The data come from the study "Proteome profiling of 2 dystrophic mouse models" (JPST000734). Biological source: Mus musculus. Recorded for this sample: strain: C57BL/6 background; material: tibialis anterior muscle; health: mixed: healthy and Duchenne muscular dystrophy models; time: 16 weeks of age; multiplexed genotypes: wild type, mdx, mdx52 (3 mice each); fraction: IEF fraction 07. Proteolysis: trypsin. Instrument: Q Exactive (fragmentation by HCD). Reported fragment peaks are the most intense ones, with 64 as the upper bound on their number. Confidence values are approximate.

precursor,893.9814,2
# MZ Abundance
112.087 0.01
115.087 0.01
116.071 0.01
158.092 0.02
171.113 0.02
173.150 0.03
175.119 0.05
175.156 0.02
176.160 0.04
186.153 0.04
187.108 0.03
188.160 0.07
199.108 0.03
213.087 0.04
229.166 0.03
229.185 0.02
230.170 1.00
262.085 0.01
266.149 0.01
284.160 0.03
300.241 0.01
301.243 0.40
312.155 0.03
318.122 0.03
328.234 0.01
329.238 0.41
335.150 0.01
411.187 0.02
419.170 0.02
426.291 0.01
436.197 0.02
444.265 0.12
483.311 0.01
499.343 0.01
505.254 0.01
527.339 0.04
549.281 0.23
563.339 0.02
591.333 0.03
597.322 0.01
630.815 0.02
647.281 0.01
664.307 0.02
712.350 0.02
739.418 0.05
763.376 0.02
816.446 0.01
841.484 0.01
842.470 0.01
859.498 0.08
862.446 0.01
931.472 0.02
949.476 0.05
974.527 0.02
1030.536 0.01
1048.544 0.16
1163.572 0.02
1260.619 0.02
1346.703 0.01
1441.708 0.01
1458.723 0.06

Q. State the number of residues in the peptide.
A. Length: 14 residues.

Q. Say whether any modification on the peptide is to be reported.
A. Yes, the peptide carries a TMT 6/10/11-plex tag on the N-terminus, deamidation on N5 and carbamidomethylation on C13.

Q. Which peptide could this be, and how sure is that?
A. (tmt)-VPTPN(deam)VSVVDLTC(cam)R [0.99]

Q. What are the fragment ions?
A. {"cleaved tag": 230.17, "b1": 329.24, "a1": 301.24, "y4": 549.28, "y9": 1048.54, "y13": 1458.72, "y1": 175.12, "y8": 949.48, "b5": 739.42, "internal PN(deam)": 213.09, "b3": 527.34, "internal PN(deam)V": 312.16, "y2-NH3": 318.12, "internal PT": 199.11, "internal VS": 187.11, "y10": 1163.57, "internal PT-CO": 171.11, "y1-NH3": 158.09, "y5": 664.31, "y8-H2O": 931.47, "y6": 763.38, "y3-NH3": 419.17, "y11 2+": 630.82, "y3": 436.20, "y11": 1260.62, "internal PTPN(deam)": 411.19, "b2": 426.29, "y7": 862.45, "y2": 335.15, "internal TC(cam)": 262.09, "a3": 499.34, "y9-H2O": 1030.54, "internal PN(deam)VSVV": 597.32, "y13-NH3": 1441.71, "immonium R-NH3": 112.09, "y5-NH3": 647.28}

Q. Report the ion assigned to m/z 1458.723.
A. m/z 1458.723 = y13; the last 13 residues (PTPNVSVVDLTCR), charge 1+.

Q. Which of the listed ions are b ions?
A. b1, b2, b3 and b5.

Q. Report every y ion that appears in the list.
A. y1, y2, y3, y4, y5, y6, y7, y8, y9, y10, y11 and y13.

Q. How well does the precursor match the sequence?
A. The computed m/z is 893.9822; the error is therefore -0.9 ppm.